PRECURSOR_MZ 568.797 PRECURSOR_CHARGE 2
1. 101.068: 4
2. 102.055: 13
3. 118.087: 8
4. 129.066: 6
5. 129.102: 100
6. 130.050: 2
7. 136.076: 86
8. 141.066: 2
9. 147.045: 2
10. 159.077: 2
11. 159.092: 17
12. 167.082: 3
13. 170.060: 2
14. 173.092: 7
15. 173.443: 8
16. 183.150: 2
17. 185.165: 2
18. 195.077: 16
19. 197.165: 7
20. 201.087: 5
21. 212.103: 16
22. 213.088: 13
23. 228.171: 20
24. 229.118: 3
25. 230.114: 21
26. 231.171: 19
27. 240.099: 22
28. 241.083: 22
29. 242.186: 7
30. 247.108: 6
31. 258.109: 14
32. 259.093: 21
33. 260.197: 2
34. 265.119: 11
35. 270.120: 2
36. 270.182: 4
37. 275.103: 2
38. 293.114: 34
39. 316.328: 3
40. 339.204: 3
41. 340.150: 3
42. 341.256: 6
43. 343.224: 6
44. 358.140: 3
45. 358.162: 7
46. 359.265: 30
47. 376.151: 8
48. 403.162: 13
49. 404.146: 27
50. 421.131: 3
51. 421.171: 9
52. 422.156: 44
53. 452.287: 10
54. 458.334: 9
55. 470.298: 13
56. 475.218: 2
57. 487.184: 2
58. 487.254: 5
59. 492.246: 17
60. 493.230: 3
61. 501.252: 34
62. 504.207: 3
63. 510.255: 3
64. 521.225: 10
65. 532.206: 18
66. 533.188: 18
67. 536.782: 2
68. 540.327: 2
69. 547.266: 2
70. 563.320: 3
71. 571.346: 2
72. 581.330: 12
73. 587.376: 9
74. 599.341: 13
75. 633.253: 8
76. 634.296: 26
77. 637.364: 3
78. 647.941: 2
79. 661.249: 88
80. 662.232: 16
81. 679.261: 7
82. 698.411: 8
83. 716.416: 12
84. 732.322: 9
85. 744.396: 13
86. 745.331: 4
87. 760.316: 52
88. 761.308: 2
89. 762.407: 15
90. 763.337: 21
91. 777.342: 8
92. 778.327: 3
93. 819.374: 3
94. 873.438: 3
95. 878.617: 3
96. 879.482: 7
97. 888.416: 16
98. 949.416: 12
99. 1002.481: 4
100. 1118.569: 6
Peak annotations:
118.087: y1
231.171: y2
359.265: y3
458.334: y4
587.376: y5
716.416: y6
879.482: y7
258.109: b2
421.171: b3
679.261: b5
778.327: b6
510.255: b8++
341.256: y3-H2O
698.411: y6-H2O
240.099: b2-H2O
241.083: b2-NH3
403.162: b3-H2O
404.146: b3-NH3
532.206: b4-H2O
533.188: b4-NH3
661.249: b5-H2O
662.232: b5-NH3
760.316: b6-H2O
761.308: b6-NH3
888.416: b7-H2O
1002.481: b8-NH3
501.252: b8-H2O++
230.114: a2
228.171: internal VK
229.118: internal EV
242.186: internal KL
259.093: internal EE
265.119: internal EY-CO
275.103: internal EY-H2O
293.114: internal EY
340.150: internal EEV-H2O
358.162: internal EEV
422.156: internal EYE
470.298: internal EVKL
521.225: internal YEEV
102.055: imm(E)
136.076: imm(Y)
Best match: QEYEEVKLV, 99%
Modified residues: none; Share of listed intensity explained: 62%; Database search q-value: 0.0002

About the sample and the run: The analysed material came from Homo sapiens. The spectra come from peptides that were not subjected to protease digestion. Instrument used: Orbitrap Fusion.